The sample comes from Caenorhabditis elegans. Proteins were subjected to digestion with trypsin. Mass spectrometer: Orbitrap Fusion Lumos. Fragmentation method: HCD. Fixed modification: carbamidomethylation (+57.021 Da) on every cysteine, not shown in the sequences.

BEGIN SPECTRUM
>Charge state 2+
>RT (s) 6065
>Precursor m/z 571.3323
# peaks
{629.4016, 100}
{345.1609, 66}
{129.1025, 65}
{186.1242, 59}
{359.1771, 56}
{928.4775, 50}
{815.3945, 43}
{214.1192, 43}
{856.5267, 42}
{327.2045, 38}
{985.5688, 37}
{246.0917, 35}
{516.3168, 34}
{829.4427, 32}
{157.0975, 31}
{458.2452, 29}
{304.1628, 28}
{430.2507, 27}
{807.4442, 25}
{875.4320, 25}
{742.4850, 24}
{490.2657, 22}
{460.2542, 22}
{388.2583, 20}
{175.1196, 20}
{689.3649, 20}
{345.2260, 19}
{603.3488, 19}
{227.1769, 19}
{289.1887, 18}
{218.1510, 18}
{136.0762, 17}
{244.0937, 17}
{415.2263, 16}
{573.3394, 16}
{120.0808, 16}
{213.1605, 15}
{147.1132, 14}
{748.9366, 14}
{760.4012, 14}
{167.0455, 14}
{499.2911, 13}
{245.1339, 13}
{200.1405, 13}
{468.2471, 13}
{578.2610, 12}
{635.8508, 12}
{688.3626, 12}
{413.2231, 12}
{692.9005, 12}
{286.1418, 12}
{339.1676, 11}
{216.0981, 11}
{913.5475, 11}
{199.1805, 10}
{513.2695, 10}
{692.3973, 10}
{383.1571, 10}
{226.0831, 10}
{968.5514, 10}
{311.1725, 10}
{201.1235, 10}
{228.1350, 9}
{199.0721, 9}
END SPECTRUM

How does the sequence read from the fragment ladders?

With a charge of 2+, the precursor at m/z 571.3323 amounts to 1140.650 Da as a neutral molecule.

In the y series, reading runs from the C-terminus and begins at water plus a proton (19.018):
y1 147.1132: +128.0954 = K
y2 218.1510: +71.0378 = A
y3 289.1887: +71.0377 = A
y4 388.2583: +99.0696 = V
y5 516.3168: +128.0585 = Q
y6 629.4016: +113.0848 = L/I
y7 742.4850: +113.0834 = L/I
y8 856.5267: +114.0417 = N
y9 985.5688: +129.0421 = E
End of the y ladder to MH+: 156.09 = a gap that fits R, or G + V (order open)

The b-ion series, read from the N-terminus, with a start of 1.007 (one proton):
b 157.0975: +156.0902 = a gap that fits R, or G + V (order open)
b 286.1418: +129.0443 = E
b 513.2695: +227.1277 = a gap that fits A + R, or L/I + N, or Q + V (order open)

What the steps support is <gap 156.0902>ENLLQVAAK; they leave the rest open. Mass does not tell L from I, so L stands for either.

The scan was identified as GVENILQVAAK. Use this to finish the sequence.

156.0902 = GV (calculated 156.090)
The peptide's calculated mass is 1140.650 Da.

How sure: 0.99
Fragment matches: {"a_2": 129.1025, "y_1": 147.1132, "b_2": 157.0975, "y_2-H2O": 200.1405, "y_2-NH3": 201.1235, "y_2": 218.1510, "b_3": 286.1418, "y_3": 289.1887, "b_4-NH3": 383.1571, "y_4": 388.2583, "y_5-NH3": 499.2911, "b_5": 513.2695, "y_5": 516.3168, "y_6": 629.4016, "y_7": 742.4850, "y_8": 856.5267, "y_9-NH3": 968.5514, "y_9": 985.5688}